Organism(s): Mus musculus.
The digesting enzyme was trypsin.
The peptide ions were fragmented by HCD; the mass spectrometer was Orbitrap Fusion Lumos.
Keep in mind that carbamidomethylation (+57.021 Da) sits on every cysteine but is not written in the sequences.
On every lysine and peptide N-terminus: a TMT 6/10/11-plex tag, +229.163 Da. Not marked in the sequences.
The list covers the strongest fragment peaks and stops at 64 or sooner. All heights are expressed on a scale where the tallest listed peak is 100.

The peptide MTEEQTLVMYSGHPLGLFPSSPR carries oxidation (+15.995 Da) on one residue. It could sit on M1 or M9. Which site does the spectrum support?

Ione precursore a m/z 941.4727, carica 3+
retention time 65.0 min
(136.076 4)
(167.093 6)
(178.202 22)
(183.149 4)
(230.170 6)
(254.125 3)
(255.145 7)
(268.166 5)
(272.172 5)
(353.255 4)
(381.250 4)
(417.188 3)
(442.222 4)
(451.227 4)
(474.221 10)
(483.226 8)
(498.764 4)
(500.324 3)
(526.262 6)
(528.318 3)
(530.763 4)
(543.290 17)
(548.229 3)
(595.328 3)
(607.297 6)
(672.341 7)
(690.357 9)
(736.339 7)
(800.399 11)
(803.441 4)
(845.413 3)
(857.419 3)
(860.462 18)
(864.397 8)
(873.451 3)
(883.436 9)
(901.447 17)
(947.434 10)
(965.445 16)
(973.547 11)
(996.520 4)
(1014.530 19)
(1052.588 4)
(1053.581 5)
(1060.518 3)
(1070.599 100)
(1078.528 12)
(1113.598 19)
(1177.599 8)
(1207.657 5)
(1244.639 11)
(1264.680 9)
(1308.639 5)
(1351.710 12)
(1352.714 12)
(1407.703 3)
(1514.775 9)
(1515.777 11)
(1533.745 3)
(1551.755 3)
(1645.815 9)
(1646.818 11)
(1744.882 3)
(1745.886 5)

Placement on M1 fits b6 at 965.445, b7 at 1078.528 and y15 at 1645.815; placement on M9 does not. The modification is located at M1, i.e. M[Oxidation]TEEQTLVMYSGHPLGLFPSSPR.

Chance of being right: 0.99
Assignments: 1070.599 is y10 | 1113.598 is b8-CH4SO | 1014.530 is b7-CH4SO | 860.462 is y8 | 543.290 is y5 | 901.447 is b6-CH4SO | 965.445 is b6 | 1352.714 is y13 M+1 | 1078.528 is b7 | 1351.710 is y13 | 1646.818 is y15 M+1 | 800.399 is b5-CH4SO | 973.547 is y9 | 1515.777 is y14 M+1 | 1244.639 is b9-CH4SO | 947.434 is b6-H2O | 1514.775 is y14 | 1264.680 is y12 | 690.357 is y6 | 1645.815 is y15 | 1177.599 is b8 | 864.397 is b5 | 736.339 is b4 | 672.341 is y6-H2O | 255.145 is y2-NH3 | 230.170 is whole tag | 526.262 is y5-NH3 | 607.297 is b3 | 1053.581 is y10-NH3 | 272.172 is y2 | 1745.886 is y16 M+1 | 1207.657 is y11 | 1308.639 is b9 | 268.166 is internal PLG | 803.441 is y7 | 1052.588 is y10-H2O | 136.076 is imm(Y) | 381.250 is internal PLGL | 1551.755 is b12-CH4SO | 1060.518 is b7-H2O | 1744.882 is y16 | 1407.703 is b10-CH4SO | 595.328 is y11-H2O++ | 528.318 is internal PLGLF